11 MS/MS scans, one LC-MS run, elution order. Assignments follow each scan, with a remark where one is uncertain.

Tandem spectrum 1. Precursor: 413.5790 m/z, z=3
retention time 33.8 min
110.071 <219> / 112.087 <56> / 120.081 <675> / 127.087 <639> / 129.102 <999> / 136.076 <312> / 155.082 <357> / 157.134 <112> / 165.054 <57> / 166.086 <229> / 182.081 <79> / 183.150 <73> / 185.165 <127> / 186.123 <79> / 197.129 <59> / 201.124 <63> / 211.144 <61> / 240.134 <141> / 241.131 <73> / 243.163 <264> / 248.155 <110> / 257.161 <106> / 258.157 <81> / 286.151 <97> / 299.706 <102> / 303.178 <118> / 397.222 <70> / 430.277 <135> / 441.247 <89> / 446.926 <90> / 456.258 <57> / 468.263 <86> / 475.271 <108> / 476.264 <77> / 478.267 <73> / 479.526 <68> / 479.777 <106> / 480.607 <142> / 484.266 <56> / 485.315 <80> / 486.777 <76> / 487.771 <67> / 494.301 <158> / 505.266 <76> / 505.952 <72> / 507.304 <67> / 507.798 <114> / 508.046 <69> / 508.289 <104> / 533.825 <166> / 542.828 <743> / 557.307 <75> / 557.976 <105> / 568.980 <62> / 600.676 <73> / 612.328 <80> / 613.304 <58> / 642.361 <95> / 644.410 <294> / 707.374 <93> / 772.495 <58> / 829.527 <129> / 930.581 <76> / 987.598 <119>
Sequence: GPPGTGKTLLARA, low; GPPGTGKTLIARA, low
I/L variants: identical fragment masses.
Fragment ions, taking the likeliest candidate: 542.83 y11^2+ | 127.09 a2 | 155.08 b2 | 644.41 y6 | 533.83 y11-H2O^2+ | 494.30 y10^2+ | 430.28 y4 | 829.53 y8 | 987.60 y10 | 441.25 int. PGTGK | 930.58 y9 | 112.09 imm. R-NH3

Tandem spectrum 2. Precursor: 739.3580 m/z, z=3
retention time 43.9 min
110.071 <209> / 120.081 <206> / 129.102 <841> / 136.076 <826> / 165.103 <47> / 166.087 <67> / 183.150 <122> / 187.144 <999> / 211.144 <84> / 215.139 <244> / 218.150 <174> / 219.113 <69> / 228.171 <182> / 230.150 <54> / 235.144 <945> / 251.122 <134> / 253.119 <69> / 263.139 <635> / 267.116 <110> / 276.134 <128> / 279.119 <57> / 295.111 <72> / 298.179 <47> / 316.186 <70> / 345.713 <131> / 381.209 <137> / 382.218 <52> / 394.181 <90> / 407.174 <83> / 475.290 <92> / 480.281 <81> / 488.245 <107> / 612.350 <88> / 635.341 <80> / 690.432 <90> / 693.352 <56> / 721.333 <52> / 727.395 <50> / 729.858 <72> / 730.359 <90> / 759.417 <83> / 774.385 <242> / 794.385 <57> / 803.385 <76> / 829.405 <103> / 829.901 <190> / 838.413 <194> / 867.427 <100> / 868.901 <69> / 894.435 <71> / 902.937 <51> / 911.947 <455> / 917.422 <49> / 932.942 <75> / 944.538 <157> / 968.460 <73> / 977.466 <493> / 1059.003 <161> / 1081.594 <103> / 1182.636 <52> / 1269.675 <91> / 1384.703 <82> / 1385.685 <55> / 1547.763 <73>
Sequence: VYMFQYDSTHGKFHGTVKA, high
Mods: none
Chemical formula: C102H146N26O28S
Error: +0.1 ppm
Share of listed intensity explained: 62%
Order taken from the database: G11-K12, G15-V17, K18-A19
Fragment ions: 235.14 a2 | 136.08 imm. Y | 263.14 b2 | 977.47 y17^2+ | 911.95 y16^2+ | 774.39 y14^2+ | 110.07 imm. H | 120.08 imm. F | 838.41 y15^2+ | 829.90 y15-NH3^2+ | 228.17 int. VK | 218.15 y2 | 1059.00 y18^2+ | 944.54 y9 | 251.12 int. MF-CO | 276.13 int. FQ | 267.12 int. YM-CO | 1081.59 y10 | 829.41 y15-H2O^2+ | 475.29 y5 | 1269.68 y12 | 394.18 b3 | 612.35 y6 | 407.17 int. MFQ | 759.42 y7 | 1384.70 y13 | 635.34 y12^2+ | 968.46 y17-H2O^2+ | 1547.76 y14 | 295.11 int. YM | 279.12 int. MF | 1182.64 y11 | 902.94 y16-H2O^2+

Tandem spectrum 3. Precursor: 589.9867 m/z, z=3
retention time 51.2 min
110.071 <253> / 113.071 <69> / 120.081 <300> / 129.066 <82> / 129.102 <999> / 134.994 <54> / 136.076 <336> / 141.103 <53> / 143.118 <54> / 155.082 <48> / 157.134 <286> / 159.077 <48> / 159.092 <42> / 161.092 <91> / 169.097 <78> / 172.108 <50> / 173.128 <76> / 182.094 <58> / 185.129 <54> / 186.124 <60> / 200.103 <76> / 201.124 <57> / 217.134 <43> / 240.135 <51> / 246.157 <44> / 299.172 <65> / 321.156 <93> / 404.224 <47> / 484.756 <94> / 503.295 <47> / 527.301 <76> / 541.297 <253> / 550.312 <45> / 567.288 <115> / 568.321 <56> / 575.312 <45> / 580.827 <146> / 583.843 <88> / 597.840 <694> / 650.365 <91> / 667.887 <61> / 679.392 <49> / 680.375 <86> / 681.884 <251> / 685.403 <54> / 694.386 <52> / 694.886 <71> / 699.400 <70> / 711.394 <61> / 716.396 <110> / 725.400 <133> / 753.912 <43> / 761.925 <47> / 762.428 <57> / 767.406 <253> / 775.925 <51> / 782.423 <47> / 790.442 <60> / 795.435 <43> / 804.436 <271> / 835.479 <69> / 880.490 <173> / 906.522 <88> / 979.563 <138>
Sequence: RDGRGALQNIIPASTGAA, fairly high
Mods: none
Chemical formula: C73H126N26O25
Error: -0.3 ppm
Share of listed intensity explained: 30%
Order taken from the database: R1-N9, P12-A13
Fragment ions: 597.84 b11^2+ | 804.44 b16^2+ | 767.41 b15-NH3^2+ | 541.30 b10^2+ | 681.88 b13^2+ | 725.40 b14^2+ | 716.40 b14-H2O^2+ | 484.76 b9^2+ | 161.09 y2 | 711.39 y15-H2O^2+ | 775.93 b15^2+ | 795.44 b16-H2O^2+
Looks chimeric with: QAVLSLYATGR, charge 2, m/z 589.83; its peaks: 200.10 b2 | 299.17 b3 | 404.22 y4 | 567.29 y5 | 680.38 y6 | 880.49 y8 | 979.56 y9

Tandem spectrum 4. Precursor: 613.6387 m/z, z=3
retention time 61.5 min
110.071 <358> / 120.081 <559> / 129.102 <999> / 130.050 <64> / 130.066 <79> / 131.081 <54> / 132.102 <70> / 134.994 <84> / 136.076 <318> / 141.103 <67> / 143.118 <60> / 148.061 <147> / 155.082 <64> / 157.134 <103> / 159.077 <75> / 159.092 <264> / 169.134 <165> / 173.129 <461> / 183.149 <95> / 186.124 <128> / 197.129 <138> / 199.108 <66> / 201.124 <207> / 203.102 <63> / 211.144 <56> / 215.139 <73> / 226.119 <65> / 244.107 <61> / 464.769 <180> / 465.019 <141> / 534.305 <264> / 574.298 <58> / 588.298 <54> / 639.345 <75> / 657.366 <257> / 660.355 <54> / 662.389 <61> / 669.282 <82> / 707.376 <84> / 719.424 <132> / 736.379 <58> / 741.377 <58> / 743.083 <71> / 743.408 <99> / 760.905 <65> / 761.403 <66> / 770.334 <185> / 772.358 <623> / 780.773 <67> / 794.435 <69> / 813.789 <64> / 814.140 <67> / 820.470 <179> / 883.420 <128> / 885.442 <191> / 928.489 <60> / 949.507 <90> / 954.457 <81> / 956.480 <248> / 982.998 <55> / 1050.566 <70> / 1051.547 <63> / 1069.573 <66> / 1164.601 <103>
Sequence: DIRGQSDIAITKDMFE, fairly high
Mods: none
Chemical formula: C78H127N21O28S
Error: +3.4 ppm
Share of listed intensity explained: 30%
Order taken from the database: D1-D7, K12-D13, M14-F15
Fragment ions: 772.36 b7 | 120.08 imm. F | 956.48 b9 | 201.12 a2 | 885.44 b8 | 770.33 y6 | 148.06 y1 | 883.42 y7 | 707.38 b13^2+ | 669.28 y5 | 954.46 y8 | 1069.57 b10 | 130.05 y1-H2O | 1051.55 b10-H2O | 928.49 a9

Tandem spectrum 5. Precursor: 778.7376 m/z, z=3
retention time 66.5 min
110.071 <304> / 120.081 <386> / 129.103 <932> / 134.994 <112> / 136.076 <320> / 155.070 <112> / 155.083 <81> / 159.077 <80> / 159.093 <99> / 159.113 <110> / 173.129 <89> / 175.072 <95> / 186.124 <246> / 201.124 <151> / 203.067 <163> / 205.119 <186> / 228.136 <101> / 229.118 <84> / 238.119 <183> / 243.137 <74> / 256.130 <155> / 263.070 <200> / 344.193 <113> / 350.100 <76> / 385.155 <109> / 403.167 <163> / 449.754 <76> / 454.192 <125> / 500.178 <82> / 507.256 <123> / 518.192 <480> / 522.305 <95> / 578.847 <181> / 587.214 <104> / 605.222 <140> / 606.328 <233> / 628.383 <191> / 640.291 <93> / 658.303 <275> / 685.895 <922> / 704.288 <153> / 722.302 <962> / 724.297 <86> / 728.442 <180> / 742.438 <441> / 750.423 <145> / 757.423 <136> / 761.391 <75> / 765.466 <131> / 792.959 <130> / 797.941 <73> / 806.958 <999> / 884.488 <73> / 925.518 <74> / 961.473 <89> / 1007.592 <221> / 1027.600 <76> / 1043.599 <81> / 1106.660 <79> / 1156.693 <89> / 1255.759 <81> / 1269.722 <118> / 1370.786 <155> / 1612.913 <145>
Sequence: TGGKYVPRAILVDLEPGTM[Oxidation]DSV, high
Mods: oxidation on M19
Chemical formula: C102H168N26O34S
Error: -1.2 ppm
Share of listed intensity explained: 65%
Order taken from the database: T1-G2, G3-K4, P7-I10, P16-D20, S21-V22
Fragment ions: 806.96 b15^2+ | 722.30 y7 | 685.90 b13^2+ | 518.19 int. PGTM[Oxidation]D | 742.44 b14^2+ | 136.08 imm. Y | 658.30 y7-CH4SO | 186.12 int. GK | 606.33 b6 | 263.07 int. M[Oxidation]D | 628.38 b12^2+ | 205.12 y2 | 238.12 int. PGT-H2O | 578.85 b11^2+ | 203.07 int. DS | 403.17 int. PGTM[Oxidation] | 1370.79 b13 | 256.13 int. PGT | 704.29 y7-H2O | 201.12 int. DL-CO | 1612.91 b15 | 605.22 int. PGTM[Oxidation]DS | 507.26 b5 | 344.19 b4 | 175.07 int. DS-CO | 522.31 b10^2+ | 1156.69 b11 | 229.12 int. DL | 155.08 int. PG | 1043.60 b10 | 1255.76 b12 | 159.08 b2 | 350.10 int. M[Oxidation]DS | 243.14 int. LE | 925.52 b18-H2O^2+

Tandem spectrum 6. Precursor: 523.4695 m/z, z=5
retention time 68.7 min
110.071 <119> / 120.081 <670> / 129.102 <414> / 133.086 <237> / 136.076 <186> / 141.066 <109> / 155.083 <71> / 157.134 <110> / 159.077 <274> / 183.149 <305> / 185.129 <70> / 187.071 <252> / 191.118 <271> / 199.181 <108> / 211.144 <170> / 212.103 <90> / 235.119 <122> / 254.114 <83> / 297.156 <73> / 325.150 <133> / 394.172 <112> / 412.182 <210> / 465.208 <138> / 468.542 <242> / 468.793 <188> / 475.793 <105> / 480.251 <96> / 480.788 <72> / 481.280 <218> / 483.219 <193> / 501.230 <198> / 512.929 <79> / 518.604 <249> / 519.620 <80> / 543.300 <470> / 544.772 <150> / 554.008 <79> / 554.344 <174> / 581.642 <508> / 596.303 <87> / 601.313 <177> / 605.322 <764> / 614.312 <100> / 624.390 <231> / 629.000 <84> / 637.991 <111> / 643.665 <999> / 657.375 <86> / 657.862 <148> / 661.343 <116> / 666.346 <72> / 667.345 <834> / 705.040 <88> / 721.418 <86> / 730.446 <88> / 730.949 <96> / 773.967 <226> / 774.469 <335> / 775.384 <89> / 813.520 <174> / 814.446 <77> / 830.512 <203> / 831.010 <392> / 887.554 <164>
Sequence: EAAASALADADADLEERLKNLRRD, fairly high
Mods: none
Chemical formula: C107H181N35O41
Error: -1.6 ppm
Share of listed intensity explained: 39%
Order taken from the database: E1-A6, L14-D24
Fragment ions: 643.67 y16^3+ | 667.35 y17^3+ | 605.32 y15^3+ | 581.64 y14^3+ | 543.30 y13^3+ | 481.28 y11^3+ | 412.18 b5-H2O | 501.23 b6 | 483.22 b6-H2O | 325.15 b4-H2O | 614.31 b7 | 705.04 y18^3+ | 596.30 b7-H2O | 721.42 y11^2+ | 254.11 b3-H2O | 519.62 y12^3+ | 814.45 y13^2+

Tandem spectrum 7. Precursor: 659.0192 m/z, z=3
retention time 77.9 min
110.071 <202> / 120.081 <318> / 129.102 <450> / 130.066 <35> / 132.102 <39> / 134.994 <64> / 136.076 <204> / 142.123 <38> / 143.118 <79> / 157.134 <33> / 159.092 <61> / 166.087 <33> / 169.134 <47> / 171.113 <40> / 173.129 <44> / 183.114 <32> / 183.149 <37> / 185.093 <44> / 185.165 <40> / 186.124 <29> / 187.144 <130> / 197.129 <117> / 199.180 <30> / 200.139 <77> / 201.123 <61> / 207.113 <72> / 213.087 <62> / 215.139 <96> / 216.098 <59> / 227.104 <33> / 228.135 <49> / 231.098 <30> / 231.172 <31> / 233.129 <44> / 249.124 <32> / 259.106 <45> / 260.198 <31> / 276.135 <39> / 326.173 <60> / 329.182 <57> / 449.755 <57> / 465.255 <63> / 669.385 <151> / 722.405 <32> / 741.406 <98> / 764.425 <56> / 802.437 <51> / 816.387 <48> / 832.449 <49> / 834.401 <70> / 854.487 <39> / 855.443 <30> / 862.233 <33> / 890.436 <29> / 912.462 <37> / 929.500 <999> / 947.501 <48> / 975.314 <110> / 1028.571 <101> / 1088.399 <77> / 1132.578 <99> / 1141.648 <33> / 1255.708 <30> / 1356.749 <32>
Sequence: LTEFQTNLVPYPRIHF, high
Mods: none
Chemical formula: C94H139N23O24
Error: -0.3 ppm
Share of listed intensity explained: 59%
Order taken from the database: L1-T2, E3-Q5, P12-H15
Fragment ions: 929.50 y7 | 120.08 imm. F | 136.08 imm. Y | 110.07 imm. H | 669.39 y5 | 187.14 a2 | 197.13 b2-H2O | 1028.57 y8 | 215.14 b2 | 200.14 int. NL-CO | 834.40 b7 | 465.26 y7^2+ | 213.09 int. TE-H2O | 326.17 b3-H2O | 216.10 int. TN | 329.18 int. TNL | 764.43 int. PYPRIH | 832.45 y6 | 228.14 int. NL | 816.39 b7-H2O | 276.14 int. FQ | 1141.65 y9 | 166.09 y1 | 1356.75 y11 | 1255.71 y10 | 231.10 int. TE

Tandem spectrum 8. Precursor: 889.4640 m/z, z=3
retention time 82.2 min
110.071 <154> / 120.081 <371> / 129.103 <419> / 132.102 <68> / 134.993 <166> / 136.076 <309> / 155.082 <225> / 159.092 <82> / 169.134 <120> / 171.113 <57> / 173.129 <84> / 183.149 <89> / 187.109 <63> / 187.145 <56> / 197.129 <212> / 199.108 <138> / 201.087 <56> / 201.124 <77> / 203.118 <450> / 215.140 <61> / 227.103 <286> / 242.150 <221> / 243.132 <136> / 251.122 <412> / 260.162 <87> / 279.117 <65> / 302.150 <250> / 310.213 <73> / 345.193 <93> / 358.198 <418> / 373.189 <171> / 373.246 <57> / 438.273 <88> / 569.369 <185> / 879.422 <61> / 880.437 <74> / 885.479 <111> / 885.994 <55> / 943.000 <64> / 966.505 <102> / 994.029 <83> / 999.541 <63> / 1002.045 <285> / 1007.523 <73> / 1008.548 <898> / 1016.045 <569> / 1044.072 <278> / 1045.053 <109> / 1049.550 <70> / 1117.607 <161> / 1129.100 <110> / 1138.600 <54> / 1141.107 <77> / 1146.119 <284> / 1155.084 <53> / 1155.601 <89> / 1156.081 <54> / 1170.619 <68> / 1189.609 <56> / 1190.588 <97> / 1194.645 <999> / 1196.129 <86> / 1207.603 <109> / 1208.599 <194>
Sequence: FMPGFAPLTSRGSQQYRALTVPEL, fairly high
Mods: none
Chemical formula: C121H188N32O34S
Error: +0.6 ppm
Share of listed intensity explained: 55%
Order taken from the database: F1-M2, P7-V21, P22-E23
Fragment ions: 1194.65 y22^2+ | 1008.55 y18^2+ | 358.20 y3 | 251.12 a2 | 120.08 imm. F | 136.08 imm. Y | 227.10 int. PE | 1146.12 y21^2+ | 1044.07 y19^2+ | 302.15 int. PGF | 155.08 int. PG | 197.13 int. VP | 373.19 int. PGFA | 1117.61 y20^2+ | 199.11 int. PE-CO | 243.13 y2-H2O | 169.13 int. VP-CO | 173.13 int. TV-CO | 201.12 int. TV | 132.10 y1 | 279.12 b2 | 999.54 y18-H2O^2+ | 215.14 int. LT | 187.15 int. LT-CO | 1155.08 b21^2+

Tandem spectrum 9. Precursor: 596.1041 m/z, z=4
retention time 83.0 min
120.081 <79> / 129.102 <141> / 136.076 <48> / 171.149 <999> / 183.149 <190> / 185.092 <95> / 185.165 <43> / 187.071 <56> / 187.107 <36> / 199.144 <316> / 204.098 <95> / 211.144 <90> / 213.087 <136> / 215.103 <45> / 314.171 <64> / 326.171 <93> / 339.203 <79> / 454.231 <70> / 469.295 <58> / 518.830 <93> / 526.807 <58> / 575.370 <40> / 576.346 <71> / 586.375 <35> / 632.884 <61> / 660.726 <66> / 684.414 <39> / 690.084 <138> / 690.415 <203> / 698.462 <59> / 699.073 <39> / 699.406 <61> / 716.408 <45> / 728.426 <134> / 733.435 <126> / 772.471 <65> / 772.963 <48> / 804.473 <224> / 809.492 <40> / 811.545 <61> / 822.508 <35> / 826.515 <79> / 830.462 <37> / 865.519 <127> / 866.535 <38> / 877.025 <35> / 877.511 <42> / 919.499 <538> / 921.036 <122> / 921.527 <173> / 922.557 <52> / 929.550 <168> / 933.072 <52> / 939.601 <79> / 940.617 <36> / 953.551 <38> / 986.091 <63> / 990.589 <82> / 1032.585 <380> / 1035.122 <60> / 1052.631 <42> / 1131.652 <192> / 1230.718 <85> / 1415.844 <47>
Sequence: VVDPIQSVKGKVVIDAFRLINA, high
Mods: none
Chemical formula: C109H185N29O30
Error: +1.3 ppm
Share of listed intensity explained: 73%
Order taken from the database: S7-V8, G10-K11, F17-I20, N21-A22
Fragment ions: 171.15 a2 | 919.50 y8 | 1032.59 y9 | 199.14 b2 | 804.47 y7 | 690.42 y19^3+ M+1 | 1131.65 y10 | 183.15 int. PI-CO | 929.55 y17^2+ | 690.08 y19^3+ | 213.09 int. DP | 728.43 y20^3+ | 865.52 y16^2+ | 733.44 y6 | 921.04 y17-NH3^2+ | 185.09 int. DP-CO | 204.10 y2 | 326.17 int. DPI | 211.14 int. PI | 1230.72 y11 | 120.08 imm. F | 339.20 int. PIQ | 576.35 b11^2+ | 454.23 int. DPIQ | 772.47 y14^2+ | 314.17 b3 | 986.09 y18^2+ | 187.07 y2-NH3 | 1415.84 y13 | 215.10 int. VD | 716.41 y6-NH3 | 187.11 int. SV

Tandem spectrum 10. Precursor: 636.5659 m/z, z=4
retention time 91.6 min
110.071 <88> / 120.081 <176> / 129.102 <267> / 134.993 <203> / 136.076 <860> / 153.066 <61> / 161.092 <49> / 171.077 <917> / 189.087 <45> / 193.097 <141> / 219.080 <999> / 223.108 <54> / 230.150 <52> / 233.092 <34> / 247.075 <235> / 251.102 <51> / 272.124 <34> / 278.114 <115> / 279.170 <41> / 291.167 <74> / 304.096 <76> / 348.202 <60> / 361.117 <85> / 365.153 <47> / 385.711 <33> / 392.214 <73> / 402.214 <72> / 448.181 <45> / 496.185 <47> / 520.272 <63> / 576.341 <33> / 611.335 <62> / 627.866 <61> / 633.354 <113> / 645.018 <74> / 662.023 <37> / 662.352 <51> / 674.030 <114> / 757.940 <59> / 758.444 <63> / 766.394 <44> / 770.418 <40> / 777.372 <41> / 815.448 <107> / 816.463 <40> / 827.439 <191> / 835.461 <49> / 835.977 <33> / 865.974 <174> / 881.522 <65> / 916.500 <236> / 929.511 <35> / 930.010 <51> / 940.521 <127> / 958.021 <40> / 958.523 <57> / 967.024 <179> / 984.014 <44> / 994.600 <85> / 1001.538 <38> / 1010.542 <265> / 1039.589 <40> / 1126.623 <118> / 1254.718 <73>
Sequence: DMGGYSTTTDFIKSVIGHLQTKGS, high
Mods: none
Chemical formula: C110H175N29O38S
Error: -1.1 ppm
Share of listed intensity explained: 80%
Order taken from the database: D1-M2, F11-I12, K22-S24
Fragment ions: 219.08 a2 | 171.08 int. ST-H2O | 136.08 imm. Y | 1010.54 y19^2+ | 916.50 y17^2+ | 247.08 b2 | 827.44 y8 | 967.02 y18^2+ | 120.08 imm. F | 865.97 y16^2+ | 940.52 y9 | 1126.62 y11 | 278.11 int. GGY | 674.03 y19^3+ | 633.35 y6 | 815.45 y15^2+ | 110.07 imm. H | 361.12 b4 | 304.10 b3 | 291.17 y3 | 645.02 y18^3+ | 392.21 y4 | 1254.72 y12 | 758.44 y14^2+ M+1 | 520.27 y5 | 611.34 y17^3+ | 627.87 y12^2+ | 757.94 y14^2+ | 958.52 y18-H2O^2+ M+1 | 223.11 int. YS-CO | 230.15 int. TK | 251.10 int. YS | 161.09 int. ST-CO | 189.09 int. ST | 766.39 y22^3+ | 958.02 y18-H2O^2+ | 1039.59 y10 | 770.42 y7 | 1001.54 y19-H2O^2+ | 233.09 int. YS-H2O | 385.71 y7^2+

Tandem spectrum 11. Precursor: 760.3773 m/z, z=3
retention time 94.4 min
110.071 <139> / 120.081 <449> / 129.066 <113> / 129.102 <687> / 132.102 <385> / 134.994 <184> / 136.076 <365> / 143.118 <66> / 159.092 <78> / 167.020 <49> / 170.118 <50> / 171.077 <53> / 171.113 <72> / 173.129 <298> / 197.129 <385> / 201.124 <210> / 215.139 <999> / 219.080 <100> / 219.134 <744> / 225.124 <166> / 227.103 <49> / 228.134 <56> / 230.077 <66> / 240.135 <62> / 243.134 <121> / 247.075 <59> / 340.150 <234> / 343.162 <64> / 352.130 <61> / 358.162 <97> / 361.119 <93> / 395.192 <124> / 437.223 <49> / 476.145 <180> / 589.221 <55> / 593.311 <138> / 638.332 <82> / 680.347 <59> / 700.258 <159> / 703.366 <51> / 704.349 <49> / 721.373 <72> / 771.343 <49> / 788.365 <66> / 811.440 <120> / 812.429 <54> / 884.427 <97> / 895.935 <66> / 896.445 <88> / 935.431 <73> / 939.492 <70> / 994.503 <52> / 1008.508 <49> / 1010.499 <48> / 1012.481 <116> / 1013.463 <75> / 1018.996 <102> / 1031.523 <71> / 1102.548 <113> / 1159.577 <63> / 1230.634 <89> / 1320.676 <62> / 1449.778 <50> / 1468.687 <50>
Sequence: EIDMNDIKAFYQKMYGISL, fairly high
Mods: none
Chemical formula: C103H159N23O31S2
Error: +3.8 ppm
Share of listed intensity explained: 57%
Order taken from the database: E1-I2, M4-K8, A9-Y11, K13-I17
Fragment ions: 215.14 a2 | 219.13 y2 | 120.08 imm. F | 132.10 y1 | 136.08 imm. Y | 340.15 b3-H2O | 201.12 y2-H2O | 476.15 int. DMND | 225.12 b2-H2O | 700.26 b6-H2O | 243.13 b2 | 811.44 y7 | 1012.48 b9-H2O | 1019.00 y17^2+ | 219.08 int. DM-CO | 358.16 b3 | 361.12 int. DMN | 1013.46 b9-NH3 | 171.11 int. GI | 939.49 y8 | 230.08 int. ND | 143.12 int. GI-CO | 343.16 int. NDI | 1320.68 y11 | 352.13 int. MYG | 247.08 int. DM | 1468.69 b12

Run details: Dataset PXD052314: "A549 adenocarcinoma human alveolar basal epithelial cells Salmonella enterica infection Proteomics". Organisms in this study: Escherichia coli and Homo sapiens. Conditions of this sample: strain: A549; material: cells. Sample preparation did not include digestion with a protease. Fragment spectra were generated by HCD and measured on Orbitrap Exploris 480.